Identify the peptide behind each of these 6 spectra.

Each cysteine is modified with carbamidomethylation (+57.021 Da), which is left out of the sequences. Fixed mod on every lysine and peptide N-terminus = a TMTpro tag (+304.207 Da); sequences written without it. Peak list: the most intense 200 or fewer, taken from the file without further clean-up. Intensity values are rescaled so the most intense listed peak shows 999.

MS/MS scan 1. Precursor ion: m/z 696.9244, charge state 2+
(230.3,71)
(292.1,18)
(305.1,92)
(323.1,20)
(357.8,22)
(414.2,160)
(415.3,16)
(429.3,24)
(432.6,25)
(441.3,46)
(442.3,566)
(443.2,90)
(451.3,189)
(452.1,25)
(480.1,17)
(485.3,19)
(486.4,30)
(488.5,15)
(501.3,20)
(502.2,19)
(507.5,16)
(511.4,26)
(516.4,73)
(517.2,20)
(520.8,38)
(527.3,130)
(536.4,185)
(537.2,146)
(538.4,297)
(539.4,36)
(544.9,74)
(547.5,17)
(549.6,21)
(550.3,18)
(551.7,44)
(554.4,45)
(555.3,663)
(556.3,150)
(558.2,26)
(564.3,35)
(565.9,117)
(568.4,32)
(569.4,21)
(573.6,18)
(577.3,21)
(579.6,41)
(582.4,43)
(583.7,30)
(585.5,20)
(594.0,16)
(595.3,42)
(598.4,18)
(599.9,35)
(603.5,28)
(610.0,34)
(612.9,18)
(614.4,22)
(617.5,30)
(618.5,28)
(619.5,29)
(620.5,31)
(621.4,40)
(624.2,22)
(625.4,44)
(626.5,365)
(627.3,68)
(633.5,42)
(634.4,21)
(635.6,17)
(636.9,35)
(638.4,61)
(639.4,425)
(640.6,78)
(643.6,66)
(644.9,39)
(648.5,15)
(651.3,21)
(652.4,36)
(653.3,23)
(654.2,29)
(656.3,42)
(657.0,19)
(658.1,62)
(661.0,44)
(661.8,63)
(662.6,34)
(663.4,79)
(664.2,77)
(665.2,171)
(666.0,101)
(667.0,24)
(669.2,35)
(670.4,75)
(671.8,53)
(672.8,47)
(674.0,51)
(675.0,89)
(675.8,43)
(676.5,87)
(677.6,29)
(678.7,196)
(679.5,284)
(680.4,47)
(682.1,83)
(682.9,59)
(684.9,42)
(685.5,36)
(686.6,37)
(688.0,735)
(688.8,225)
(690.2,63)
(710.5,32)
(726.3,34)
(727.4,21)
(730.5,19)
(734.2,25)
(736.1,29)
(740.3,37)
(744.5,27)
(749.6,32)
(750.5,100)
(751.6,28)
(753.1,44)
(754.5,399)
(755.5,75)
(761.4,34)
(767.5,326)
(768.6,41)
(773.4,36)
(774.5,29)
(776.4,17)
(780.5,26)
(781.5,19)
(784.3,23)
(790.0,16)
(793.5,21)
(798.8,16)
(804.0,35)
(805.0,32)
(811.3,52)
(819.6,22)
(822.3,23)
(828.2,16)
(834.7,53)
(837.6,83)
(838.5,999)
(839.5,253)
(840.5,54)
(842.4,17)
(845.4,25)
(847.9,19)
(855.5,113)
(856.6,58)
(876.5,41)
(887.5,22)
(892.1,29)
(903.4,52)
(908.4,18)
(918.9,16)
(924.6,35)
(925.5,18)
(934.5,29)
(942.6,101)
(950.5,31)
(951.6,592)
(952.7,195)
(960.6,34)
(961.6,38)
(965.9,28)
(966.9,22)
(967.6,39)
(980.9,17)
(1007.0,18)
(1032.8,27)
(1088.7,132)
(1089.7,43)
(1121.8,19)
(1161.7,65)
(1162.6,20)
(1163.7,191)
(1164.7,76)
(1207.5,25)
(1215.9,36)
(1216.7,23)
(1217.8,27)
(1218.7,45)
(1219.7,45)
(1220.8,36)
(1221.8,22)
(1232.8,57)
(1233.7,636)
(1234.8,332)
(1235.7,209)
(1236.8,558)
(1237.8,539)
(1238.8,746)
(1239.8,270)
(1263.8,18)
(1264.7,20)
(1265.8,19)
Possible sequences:
- HIAQTSK: 99%
Bond coverage: 6 of 6 | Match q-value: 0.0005 | Protein match: Thyroid receptor-interacting protein 11 (TRIP11, Q15643)
Ion assignments:
a1 414.2
b1 442.3
b1 M+1 443.2
y1 451.3
y1 M+1 452.1
a2 527.3
y2 538.4
y2 M+1 539.4
b2 555.3
b2 M+1 556.3
y3-H2O 621.4
b3 626.5
b3 M+1 627.3
y3 639.4
y3 M+1 640.6
parent-H2O++ 688.0
y4-NH3 750.5
y4-NH3 M+1 751.6
b4 754.5
b4 M+1 755.5
y4 767.5
y4 M+1 768.6
y5 838.5
y5 M+1 839.5
b5 855.5
b5 M+1 856.6
b6 942.6
y6 951.6
y6 M+1 952.7

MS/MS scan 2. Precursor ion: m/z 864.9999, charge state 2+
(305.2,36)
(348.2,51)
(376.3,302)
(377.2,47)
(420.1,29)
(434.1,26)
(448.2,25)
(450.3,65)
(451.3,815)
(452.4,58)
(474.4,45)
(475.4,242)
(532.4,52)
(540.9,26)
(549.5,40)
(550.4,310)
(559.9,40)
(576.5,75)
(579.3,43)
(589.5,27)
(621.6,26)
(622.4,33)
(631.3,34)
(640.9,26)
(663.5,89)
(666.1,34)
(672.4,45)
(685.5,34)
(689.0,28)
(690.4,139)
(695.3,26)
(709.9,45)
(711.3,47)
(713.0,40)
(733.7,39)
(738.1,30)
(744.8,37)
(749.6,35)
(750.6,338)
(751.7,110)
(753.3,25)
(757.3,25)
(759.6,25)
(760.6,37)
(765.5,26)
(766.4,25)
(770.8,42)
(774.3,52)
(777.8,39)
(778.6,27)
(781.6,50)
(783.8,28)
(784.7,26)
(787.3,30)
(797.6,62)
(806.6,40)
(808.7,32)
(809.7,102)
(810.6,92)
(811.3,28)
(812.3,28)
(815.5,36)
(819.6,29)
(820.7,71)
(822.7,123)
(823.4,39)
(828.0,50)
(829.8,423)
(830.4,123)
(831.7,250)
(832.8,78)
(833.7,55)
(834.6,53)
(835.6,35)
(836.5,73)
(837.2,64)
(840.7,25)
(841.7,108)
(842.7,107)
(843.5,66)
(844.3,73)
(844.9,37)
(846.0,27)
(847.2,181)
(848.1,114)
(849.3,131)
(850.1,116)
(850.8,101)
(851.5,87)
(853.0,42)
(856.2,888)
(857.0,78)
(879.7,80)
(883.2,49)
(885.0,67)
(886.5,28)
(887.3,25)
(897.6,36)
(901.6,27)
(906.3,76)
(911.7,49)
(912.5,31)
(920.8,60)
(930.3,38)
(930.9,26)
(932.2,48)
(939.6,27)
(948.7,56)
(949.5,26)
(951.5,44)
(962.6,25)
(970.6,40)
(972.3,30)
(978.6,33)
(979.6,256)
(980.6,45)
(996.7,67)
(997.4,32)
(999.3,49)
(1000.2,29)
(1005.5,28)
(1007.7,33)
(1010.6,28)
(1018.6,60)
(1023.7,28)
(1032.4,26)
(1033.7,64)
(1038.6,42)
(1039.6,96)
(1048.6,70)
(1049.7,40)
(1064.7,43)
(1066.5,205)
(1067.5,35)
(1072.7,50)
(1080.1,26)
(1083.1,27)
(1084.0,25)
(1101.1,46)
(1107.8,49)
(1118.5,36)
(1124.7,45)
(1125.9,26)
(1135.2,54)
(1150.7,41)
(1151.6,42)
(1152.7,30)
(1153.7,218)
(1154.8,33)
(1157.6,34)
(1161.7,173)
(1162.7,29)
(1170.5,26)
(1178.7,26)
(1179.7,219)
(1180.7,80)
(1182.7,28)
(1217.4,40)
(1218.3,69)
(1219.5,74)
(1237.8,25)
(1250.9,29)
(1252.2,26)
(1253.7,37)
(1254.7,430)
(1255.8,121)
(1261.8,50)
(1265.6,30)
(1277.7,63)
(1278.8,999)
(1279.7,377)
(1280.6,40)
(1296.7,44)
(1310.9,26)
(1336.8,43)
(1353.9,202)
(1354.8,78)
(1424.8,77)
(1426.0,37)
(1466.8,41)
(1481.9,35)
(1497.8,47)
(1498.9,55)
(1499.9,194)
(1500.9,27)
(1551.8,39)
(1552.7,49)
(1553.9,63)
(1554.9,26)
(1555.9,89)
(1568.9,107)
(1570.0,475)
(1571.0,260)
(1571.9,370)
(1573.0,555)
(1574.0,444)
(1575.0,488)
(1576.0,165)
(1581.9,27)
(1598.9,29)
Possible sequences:
- AVTNCESLVK: 99%
Bond coverage: 9 of 9 | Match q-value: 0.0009 | Protein match: Histone-lysine N-methyltransferase SETDB1 (SETDB1, Q15047)
Ion assignments:
b1 376.3
b1 M+1 377.2
y1 451.3
y1 M+1 452.4
b2 475.4
y2-H2O 532.4
y2 550.4
b3 576.5
y3 663.5
b4 690.4
y4 750.6
y4 M+1 751.7
parent-H2O++ 856.2
y5 879.7
b6 979.6
b6 M+1 980.6
y6 1039.6
b7-H2O 1048.6
b7-H2O M+1 1049.7
b7 1066.5
b7 M+1 1067.5
y7 1153.7
y7 M+1 1154.8
b8-H2O 1161.7
b8 1179.7
b8 M+1 1180.7
y8 1254.7
y8 M+1 1255.8
b9 1278.8
b9 M+1 1279.7
y9-NH3 1336.8
y9 1353.9
y9 M+1 1354.8

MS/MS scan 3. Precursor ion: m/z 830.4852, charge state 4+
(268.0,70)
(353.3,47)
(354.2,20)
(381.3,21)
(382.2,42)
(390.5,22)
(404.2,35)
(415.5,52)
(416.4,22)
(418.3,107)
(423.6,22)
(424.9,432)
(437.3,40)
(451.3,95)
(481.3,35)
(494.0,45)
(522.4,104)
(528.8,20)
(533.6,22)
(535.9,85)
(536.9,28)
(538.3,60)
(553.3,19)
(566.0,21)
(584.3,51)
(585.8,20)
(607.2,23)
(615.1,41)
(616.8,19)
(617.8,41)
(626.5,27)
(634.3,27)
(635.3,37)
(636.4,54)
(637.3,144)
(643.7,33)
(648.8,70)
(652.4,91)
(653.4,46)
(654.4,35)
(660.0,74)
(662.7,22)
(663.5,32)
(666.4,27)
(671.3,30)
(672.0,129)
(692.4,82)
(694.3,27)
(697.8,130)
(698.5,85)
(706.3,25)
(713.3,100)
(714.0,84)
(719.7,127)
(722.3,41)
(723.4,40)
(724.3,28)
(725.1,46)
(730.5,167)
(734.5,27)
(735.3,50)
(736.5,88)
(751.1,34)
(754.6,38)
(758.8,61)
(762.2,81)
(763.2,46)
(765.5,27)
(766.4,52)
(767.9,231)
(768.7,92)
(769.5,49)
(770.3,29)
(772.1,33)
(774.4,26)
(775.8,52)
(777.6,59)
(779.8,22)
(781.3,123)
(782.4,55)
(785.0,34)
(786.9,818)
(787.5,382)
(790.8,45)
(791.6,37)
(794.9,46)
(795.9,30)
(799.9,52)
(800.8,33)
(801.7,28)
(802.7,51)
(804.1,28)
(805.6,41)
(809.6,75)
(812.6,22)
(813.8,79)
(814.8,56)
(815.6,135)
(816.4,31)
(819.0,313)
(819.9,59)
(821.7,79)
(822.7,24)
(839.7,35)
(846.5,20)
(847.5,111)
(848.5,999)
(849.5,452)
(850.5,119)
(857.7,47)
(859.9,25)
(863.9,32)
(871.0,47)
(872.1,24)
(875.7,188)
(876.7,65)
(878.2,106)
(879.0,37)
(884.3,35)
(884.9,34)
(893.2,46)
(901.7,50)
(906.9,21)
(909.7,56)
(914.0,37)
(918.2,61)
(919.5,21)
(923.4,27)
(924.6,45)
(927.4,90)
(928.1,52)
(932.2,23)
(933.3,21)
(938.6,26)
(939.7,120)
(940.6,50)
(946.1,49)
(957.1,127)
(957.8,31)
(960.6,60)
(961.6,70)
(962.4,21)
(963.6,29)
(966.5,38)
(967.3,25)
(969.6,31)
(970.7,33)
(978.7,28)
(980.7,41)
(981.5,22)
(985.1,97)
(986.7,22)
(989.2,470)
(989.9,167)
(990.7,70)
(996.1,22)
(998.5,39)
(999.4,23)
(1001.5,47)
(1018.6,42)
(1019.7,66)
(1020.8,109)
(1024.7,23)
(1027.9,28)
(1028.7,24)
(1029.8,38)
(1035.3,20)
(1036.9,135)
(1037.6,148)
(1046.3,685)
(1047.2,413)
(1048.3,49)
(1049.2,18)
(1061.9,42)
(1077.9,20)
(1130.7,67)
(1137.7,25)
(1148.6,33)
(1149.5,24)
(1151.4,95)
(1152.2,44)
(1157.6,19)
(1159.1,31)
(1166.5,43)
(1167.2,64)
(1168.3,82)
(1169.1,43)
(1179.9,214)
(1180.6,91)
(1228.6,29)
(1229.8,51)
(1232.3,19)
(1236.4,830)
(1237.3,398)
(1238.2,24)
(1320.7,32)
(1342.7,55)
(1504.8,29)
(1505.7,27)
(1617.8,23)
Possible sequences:
- VYKAPEEPNIQVNPLGIPVNSK: 99%
Bond coverage: 14 of 21 | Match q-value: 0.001 | Protein match: Cell surface glycoprotein MUC18 (MCAM, P43121)
Ion assignments:
b1 404.2
y5++ 424.9
y1 451.3
b4++ 535.9
y2 538.3
y3 652.4
y3 M+1 653.4
y10++ 672.0
b7++ or y11-NH3++ 713.3
b8++ 762.2
b9++ 819.0
y5 848.5
y5 M+1 849.5
b10++ 875.7
b11++ 939.7
y6 961.6
y6 M+1 962.4
b12++ 989.2
y7 1018.6
b13++ 1046.3
b15++ 1151.4
b16++ 1179.9
b17++ 1236.4
y10 1342.7

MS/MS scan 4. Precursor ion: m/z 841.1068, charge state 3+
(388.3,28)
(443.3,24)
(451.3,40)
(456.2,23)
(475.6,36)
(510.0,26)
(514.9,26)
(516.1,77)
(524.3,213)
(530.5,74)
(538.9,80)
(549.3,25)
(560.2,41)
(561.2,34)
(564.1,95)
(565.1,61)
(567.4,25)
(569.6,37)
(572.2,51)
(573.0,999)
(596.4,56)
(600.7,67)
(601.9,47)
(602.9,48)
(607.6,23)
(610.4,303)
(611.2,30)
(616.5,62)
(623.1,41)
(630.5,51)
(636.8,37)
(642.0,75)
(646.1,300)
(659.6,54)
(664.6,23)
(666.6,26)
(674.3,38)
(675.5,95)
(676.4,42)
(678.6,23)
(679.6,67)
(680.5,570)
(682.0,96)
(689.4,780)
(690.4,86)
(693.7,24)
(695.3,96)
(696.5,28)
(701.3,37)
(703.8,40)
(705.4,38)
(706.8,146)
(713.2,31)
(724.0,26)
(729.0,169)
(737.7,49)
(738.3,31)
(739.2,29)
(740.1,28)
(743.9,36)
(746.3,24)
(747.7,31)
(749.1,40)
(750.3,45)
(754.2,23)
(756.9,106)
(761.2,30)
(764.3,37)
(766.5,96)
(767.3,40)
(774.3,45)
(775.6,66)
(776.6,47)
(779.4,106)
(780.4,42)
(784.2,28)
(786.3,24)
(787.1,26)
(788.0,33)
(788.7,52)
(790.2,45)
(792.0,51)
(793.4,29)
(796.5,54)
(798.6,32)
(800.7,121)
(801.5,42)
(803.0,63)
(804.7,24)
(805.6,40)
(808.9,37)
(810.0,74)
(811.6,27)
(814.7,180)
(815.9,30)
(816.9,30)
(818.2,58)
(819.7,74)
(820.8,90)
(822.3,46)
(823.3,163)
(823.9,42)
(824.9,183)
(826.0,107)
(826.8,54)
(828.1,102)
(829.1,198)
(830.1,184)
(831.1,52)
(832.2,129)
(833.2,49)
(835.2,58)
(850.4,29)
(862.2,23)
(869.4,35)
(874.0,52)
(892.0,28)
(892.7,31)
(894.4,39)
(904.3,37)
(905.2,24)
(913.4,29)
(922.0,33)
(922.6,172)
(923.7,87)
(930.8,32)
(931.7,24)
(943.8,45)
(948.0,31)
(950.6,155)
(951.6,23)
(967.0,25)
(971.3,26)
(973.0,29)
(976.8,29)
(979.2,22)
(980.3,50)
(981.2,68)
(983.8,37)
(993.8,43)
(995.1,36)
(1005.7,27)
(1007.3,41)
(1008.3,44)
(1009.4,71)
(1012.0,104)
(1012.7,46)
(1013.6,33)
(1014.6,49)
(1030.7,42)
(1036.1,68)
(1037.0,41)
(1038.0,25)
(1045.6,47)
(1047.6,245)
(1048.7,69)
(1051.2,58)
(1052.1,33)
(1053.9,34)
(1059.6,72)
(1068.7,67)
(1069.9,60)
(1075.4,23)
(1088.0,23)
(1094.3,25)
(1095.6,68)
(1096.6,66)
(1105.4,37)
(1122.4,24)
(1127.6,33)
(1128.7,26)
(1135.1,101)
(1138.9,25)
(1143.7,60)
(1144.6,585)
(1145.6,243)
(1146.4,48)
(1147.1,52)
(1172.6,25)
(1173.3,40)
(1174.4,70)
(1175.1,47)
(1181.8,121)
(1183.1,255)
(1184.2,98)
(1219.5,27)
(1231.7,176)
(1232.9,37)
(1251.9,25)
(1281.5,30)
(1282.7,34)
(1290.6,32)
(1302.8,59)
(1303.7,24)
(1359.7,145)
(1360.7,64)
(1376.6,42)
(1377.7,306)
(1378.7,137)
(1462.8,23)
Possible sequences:
- GVNTVFHCASPPPSSNNK: 99%
Bond coverage: 9 of 17 | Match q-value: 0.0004 | Protein match: Sterol-4-alpha-carboxylate 3-dehydrogenase, decarboxylating (NSDHL, Q15738)
Ion assignments:
y7++ 524.3
y8++ 573.0
b8++ 610.4
b9++ 646.1
b10-H2O++ 680.5
b10++ 689.4
b11-H2O++ 729.0
y4 766.5
y4 M+1 767.3
b5 775.6
y12++ 800.7
b6 922.6
y6 950.6
y6 M+1 951.6
y7 1047.6
y7 M+1 1048.7
b7 1059.6
y8 1144.6
y8 M+1 1145.6
y9 1231.7
b9 1290.6
y10 1302.8
y10 M+1 1303.7
b10-H2O 1359.7
b10 1377.7
b10 M+1 1378.7
y11 1462.8

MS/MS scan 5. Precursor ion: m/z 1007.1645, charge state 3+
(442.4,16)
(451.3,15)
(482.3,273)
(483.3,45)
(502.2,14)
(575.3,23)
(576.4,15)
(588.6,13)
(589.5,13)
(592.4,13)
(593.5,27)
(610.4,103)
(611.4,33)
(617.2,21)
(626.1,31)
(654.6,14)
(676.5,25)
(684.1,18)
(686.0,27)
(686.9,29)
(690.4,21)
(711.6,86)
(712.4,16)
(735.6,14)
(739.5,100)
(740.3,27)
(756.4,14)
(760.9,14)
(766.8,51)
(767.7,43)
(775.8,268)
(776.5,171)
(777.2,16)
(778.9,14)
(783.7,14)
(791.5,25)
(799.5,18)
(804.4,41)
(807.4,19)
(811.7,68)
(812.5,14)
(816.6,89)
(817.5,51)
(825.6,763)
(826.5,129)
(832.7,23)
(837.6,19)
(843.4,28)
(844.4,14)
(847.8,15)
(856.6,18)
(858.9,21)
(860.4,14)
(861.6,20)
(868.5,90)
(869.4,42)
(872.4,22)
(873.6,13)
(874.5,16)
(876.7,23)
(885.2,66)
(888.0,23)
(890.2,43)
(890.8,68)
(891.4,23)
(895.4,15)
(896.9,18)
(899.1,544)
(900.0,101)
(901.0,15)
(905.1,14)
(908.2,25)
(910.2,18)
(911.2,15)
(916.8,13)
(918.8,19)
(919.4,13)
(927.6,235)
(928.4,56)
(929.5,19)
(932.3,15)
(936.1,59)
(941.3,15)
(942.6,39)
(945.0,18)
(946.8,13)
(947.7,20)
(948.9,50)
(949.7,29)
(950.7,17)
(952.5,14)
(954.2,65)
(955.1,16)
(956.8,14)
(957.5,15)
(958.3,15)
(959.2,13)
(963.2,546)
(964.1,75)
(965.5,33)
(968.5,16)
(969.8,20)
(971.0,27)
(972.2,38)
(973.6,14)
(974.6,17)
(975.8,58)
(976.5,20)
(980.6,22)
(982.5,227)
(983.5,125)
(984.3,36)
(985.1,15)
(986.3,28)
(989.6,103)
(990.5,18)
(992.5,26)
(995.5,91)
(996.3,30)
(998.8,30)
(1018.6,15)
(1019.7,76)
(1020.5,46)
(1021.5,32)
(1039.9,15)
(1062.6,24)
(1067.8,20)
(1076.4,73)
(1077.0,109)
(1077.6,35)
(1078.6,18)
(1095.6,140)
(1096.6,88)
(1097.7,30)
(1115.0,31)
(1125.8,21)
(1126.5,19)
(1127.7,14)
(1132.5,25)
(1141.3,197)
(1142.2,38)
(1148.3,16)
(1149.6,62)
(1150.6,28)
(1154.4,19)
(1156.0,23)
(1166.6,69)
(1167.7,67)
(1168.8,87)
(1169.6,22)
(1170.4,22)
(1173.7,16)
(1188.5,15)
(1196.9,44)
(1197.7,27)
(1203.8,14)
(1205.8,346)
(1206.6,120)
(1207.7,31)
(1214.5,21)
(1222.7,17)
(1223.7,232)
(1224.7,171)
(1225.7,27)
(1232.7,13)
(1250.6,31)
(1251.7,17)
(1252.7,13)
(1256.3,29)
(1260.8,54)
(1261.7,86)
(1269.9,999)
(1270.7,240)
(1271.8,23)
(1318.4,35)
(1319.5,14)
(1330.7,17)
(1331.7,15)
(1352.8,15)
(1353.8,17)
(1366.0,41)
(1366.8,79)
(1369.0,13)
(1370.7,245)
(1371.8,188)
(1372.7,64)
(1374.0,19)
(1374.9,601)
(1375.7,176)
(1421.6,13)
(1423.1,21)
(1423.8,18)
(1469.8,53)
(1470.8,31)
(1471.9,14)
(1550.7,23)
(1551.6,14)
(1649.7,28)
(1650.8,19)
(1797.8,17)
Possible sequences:
- HFSQSEETGNEVFGALNEEQPLPR: 99%
Bond coverage: 18 of 23 | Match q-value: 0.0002 | Protein match: Ral GTPase-activating protein subunit alpha-1 (RALGAPA1, Q6GYQ0)
Ion assignments:
y4 482.3
y4 M+1 483.3
y5 610.4
y5 M+1 611.4
b3 676.5
y12++ 686.0
b10++ 711.6
y6 739.5
y6 M+1 740.3
b11++ 775.8
b4 804.4
b12-H2O++ 816.6
b12++ 825.6
y7 868.5
y7 M+1 869.4
b5 891.4
b13++ 899.1
b14++ 927.6
y17++ 936.1
b15++ 963.2
y8-NH3 965.5
y8 982.5
y8 M+1 983.5
b6 1020.5
b6 M+1 1021.5
y9 1095.6
y9 M+1 1096.6
b18++ 1141.3
y10 1166.6
b19++ 1205.8
y11 1223.7
y11 M+1 1224.7
b8 1250.6
b8 M+1 1251.7
b20++ 1269.9
y12 1370.7
y12 M+1 1371.8
b22++ 1374.9
y13 1469.8
y13 M+1 1470.8
b11 1550.7
b11 M+1 1551.6
b12 1649.7
b12 M+1 1650.8

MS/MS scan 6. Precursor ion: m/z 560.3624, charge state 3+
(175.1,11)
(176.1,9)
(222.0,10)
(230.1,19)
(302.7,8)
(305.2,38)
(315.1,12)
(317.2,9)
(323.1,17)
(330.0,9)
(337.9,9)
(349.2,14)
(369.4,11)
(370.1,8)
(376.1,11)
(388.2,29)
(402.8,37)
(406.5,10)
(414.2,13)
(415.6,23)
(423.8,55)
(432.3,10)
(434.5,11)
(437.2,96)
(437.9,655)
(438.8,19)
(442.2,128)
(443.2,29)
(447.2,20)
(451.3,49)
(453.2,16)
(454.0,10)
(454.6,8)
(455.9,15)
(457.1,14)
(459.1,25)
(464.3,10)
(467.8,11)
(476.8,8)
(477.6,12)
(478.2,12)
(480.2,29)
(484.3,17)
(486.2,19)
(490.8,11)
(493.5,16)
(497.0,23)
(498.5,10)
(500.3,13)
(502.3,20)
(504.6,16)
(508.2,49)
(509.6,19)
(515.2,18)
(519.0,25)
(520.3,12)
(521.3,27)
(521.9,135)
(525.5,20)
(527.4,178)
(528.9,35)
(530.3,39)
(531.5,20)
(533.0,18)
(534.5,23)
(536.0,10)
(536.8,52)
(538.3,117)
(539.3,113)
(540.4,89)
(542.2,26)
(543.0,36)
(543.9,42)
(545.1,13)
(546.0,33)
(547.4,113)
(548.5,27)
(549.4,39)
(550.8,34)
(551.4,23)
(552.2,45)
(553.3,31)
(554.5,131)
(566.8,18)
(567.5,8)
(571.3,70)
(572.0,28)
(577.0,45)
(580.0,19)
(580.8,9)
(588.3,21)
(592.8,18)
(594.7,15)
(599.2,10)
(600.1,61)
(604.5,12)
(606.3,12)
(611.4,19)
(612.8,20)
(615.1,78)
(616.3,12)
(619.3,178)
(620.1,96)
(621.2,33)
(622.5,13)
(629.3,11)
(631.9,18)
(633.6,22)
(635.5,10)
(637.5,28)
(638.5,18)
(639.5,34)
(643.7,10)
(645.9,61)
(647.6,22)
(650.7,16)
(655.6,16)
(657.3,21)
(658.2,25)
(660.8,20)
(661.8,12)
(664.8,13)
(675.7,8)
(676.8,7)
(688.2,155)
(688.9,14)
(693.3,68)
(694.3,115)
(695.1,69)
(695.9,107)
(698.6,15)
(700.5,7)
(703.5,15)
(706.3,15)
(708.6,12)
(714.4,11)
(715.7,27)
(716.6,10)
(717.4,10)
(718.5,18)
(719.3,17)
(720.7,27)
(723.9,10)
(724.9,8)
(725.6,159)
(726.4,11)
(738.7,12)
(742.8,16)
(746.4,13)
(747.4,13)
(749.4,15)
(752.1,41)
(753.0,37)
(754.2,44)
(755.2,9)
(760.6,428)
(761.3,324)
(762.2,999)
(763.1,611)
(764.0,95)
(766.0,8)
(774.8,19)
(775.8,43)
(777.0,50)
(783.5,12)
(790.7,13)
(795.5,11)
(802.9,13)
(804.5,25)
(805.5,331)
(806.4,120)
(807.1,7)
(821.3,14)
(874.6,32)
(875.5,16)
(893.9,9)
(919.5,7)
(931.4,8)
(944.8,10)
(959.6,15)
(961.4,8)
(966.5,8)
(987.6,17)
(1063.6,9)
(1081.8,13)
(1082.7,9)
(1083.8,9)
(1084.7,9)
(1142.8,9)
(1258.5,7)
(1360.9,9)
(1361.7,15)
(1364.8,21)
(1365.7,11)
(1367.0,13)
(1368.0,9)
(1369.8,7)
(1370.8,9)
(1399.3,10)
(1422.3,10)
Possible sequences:
- HKPAVSK: 99%
Bond coverage: 5 of 6 | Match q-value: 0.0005 | Protein match: Synaptotagmin-like protein 4 (SYTL4, Q96C24)
Ion assignments:
b2++ 437.9
b1 442.2
b1 M+1 443.2
y1 451.3
y2-NH3 521.3
b4++ 521.9
y2 538.3
parent-H2O+++ 554.5
b6++ 615.1
y6++ or y3-H2O 619.3
y3 637.5
y5 805.5
y5 M+1 806.4
b2 874.6
b2 M+1 875.5

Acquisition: Organism: Homo sapiens. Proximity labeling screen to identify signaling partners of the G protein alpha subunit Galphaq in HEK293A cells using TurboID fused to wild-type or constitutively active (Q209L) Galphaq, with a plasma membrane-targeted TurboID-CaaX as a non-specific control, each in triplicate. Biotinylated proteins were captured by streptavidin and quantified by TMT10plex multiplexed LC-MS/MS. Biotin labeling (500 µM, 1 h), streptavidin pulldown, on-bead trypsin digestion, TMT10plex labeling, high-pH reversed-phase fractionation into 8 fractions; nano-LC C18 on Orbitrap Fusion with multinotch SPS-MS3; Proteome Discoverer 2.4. The sample: strain: HEK293A; material: cells; extract: streptavidin pulldown of biotinylated proteins; multiplexed conditions: Galphaq(Q209L)-TurboID, Galphaq(wild type)-TurboID, TurboID-CaaX control. For digestion, trypsin was used. Acquired on Orbitrap Fusion with CID. Fragments were measured at unit resolution, so match them within 0.5 m/z.